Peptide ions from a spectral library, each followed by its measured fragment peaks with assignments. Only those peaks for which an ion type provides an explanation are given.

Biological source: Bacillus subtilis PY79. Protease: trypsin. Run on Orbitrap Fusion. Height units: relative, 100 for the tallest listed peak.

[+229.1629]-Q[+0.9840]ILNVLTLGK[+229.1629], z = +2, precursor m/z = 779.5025
[230.171, 100] = whole tag; [331.219, 14] = a1; [359.214, 52] = b1; [376.277, 48] = y1;
[444.303, 14] = a2; [472.299, 41] = b2; [546.384, 20] = y3; [585.383, 25] = b3;
[699.420, 6] = b4; [973.628, 18] = y7; [1012.628, 29] = b7; [1086.712, 11] = y8
Probability correct: 99%